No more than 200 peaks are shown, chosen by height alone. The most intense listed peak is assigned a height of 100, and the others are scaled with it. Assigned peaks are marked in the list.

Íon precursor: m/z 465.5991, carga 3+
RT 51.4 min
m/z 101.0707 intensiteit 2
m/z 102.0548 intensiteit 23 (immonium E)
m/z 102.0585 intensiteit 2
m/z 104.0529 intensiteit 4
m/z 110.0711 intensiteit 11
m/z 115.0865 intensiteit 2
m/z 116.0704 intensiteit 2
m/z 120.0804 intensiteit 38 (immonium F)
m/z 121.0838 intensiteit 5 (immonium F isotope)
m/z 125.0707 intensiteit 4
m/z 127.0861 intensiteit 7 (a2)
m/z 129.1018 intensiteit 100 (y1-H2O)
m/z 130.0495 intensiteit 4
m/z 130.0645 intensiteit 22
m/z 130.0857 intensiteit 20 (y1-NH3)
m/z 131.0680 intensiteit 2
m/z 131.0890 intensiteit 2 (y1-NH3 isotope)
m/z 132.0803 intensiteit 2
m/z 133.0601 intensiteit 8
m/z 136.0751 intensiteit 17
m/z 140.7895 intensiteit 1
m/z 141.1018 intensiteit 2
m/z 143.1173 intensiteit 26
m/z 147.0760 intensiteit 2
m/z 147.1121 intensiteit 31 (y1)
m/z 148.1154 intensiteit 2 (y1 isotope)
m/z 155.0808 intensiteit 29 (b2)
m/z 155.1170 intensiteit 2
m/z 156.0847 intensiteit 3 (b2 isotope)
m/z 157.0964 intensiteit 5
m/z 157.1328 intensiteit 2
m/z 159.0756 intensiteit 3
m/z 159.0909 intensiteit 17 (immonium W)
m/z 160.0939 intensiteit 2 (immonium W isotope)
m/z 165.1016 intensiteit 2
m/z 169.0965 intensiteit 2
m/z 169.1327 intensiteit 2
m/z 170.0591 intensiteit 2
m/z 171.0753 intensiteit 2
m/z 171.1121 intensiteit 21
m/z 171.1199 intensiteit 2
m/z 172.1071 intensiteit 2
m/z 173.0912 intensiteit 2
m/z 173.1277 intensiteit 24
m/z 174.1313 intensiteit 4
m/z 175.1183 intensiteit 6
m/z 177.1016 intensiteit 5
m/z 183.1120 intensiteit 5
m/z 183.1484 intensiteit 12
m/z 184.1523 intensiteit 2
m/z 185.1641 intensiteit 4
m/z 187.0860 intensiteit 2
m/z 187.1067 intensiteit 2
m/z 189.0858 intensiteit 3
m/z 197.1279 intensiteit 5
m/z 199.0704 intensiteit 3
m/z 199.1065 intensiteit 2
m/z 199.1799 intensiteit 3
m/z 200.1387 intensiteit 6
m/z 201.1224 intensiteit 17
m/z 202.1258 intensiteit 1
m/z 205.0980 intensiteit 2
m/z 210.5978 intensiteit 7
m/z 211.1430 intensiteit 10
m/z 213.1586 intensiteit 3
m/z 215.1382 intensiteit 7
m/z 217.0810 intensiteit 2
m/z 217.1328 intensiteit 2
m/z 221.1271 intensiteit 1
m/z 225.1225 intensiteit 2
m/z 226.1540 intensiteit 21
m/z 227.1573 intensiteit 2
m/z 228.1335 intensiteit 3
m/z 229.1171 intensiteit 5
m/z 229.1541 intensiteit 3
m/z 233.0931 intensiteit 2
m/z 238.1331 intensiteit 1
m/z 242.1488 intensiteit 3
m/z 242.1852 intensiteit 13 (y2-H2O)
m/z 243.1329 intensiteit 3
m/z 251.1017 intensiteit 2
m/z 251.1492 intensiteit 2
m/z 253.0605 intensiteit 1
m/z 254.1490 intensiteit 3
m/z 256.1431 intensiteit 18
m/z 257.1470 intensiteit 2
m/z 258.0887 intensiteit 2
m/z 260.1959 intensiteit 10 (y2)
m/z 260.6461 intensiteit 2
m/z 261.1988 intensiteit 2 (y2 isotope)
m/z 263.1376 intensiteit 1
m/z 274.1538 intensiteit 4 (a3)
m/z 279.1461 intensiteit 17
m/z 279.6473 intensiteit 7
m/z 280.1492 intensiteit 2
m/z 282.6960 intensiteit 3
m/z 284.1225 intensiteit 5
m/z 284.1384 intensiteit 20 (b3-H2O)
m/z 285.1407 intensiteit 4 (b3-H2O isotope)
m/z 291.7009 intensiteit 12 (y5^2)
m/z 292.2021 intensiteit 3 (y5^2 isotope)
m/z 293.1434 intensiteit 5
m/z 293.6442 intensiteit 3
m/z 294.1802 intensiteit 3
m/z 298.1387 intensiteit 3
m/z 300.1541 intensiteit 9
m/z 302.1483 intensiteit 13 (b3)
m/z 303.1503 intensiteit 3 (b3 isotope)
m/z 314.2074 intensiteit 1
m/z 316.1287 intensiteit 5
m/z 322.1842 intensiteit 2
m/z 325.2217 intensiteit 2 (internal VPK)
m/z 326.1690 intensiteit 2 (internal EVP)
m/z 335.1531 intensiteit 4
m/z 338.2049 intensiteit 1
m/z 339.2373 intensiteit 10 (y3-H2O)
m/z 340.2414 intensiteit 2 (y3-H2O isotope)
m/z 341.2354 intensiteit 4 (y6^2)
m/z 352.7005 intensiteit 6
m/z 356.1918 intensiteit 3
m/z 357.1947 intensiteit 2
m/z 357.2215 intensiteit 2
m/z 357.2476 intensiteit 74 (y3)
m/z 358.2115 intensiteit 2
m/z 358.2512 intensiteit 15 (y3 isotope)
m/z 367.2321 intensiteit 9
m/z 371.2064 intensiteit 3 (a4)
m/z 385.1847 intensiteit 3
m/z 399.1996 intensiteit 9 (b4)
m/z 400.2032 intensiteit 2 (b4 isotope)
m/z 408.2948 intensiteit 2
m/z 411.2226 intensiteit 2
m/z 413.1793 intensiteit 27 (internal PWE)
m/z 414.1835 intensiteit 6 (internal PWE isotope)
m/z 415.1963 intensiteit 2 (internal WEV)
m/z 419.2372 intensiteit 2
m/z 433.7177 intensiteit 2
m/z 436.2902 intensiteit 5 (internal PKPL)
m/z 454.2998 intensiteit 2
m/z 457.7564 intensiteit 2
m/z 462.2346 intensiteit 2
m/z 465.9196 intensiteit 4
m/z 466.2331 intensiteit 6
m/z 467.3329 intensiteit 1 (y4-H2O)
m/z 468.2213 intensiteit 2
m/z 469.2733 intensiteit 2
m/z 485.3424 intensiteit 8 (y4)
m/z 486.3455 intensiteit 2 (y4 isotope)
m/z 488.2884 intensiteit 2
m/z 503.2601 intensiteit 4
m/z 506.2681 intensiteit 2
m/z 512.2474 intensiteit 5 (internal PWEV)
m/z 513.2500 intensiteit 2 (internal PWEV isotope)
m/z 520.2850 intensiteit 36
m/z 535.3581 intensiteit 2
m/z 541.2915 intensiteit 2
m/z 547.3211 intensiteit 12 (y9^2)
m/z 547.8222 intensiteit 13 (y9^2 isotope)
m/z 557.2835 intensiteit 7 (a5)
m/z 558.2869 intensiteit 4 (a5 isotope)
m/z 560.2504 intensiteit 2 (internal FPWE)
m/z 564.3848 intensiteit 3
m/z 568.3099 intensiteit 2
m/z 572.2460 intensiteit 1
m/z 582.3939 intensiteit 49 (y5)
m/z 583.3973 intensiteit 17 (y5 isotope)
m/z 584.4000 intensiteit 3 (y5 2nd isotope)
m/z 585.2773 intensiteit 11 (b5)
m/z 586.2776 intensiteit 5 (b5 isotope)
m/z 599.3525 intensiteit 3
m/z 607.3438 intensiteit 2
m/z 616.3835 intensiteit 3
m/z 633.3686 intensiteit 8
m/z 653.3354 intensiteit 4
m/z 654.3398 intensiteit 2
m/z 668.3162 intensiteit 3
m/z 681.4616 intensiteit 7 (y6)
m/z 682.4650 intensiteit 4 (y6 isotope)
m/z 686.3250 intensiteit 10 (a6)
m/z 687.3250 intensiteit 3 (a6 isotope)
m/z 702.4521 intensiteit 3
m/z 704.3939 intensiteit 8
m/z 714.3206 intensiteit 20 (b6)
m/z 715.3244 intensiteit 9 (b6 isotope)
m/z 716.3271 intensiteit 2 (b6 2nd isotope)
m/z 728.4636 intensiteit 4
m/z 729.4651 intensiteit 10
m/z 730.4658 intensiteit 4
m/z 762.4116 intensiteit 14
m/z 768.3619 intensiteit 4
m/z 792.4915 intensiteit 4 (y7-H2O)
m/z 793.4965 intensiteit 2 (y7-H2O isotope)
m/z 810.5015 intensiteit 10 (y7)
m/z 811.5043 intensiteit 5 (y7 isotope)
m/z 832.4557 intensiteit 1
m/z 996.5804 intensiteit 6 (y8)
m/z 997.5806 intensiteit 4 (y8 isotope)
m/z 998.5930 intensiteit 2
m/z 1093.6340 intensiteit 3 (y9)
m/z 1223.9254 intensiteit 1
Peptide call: PGFPWEVPKPLK
ID confidence: 0.99
Mods: none
Formula: C70H103N15O15
Calculated mass: 1393.7758 Da
Bond coverage: 10 of 11
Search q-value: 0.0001
From protein: S-adenosylmethionine synthase (LOC116303935, A0A6P8IT12)
Residues: 395-406
Neutral mass: 1393.775 Da
Order not shown by the fragments: P1-G2

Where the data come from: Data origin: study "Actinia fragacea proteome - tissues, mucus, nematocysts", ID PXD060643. Origin (species): Actinia fragacea. Sample conditions: extract: SDT buffer protein extract, trypsin digest. The digesting enzyme was trypsin. The mass spectrometer used was Q Exactive HF, with HCD as the fragmentation method.